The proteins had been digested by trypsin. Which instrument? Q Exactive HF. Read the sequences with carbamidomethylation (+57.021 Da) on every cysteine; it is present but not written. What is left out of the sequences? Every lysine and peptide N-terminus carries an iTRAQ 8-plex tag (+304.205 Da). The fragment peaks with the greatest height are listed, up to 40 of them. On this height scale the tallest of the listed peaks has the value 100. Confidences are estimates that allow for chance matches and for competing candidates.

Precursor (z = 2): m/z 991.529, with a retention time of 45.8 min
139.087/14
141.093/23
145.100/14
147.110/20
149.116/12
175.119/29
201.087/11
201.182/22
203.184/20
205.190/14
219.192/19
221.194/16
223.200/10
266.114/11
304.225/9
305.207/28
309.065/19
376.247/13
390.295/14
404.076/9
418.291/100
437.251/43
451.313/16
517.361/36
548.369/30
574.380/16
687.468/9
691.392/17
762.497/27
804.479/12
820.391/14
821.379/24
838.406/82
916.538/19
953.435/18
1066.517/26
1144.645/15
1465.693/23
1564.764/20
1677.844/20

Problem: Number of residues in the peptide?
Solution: 15 residues long.

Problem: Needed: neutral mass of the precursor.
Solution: The value is 1981.043 Da, the product of (m/z − 1.00728) and 2.

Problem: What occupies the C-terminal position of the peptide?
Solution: R = arginine.

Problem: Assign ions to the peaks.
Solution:
y1 +R	175.12
y3 +YV	437.25
y7	838.41
y8 +D	953.44
y9 +L	1066.52
y13	1465.69
y14 +V	1564.76
b1 +L	418.29
b2 +V	517.36
b3 +G	574.38
b4 +L	687.47
b6 +ND	916.54
b8 +LD	1144.65
y7-18	820.39
y7-17	821.38
a1	390.30

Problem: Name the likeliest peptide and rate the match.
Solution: LVGLNDLDQGSEYVR
Confidence: very high, 99%